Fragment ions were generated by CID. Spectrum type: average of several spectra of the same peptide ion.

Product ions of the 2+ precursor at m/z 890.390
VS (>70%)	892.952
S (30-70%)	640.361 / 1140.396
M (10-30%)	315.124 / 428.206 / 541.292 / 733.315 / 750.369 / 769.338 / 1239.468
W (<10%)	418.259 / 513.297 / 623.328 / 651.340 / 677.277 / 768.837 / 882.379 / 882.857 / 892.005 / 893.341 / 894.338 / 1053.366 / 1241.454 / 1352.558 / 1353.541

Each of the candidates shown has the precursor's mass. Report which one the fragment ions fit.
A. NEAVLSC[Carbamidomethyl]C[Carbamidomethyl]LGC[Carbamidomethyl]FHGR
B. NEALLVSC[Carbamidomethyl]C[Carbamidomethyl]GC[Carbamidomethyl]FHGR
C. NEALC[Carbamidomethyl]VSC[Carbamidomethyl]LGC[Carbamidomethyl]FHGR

Option B: NEALLVSC[Carbamidomethyl]C[Carbamidomethyl]GC[Carbamidomethyl]FHGR.

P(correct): 0.99
Assignments: 315.124 b3, 428.206 b4, 513.297 a5, 541.292 b5, 623.328 b6-NH3, 640.361 b6, 733.315 y6, 768.837 y13²⁺, 769.338 y13²⁺ isotope, 893.341 y7, 1053.366 y8, 1140.396 y9, 1239.468 y10, 1352.558 y11, 1353.541 y11 isotope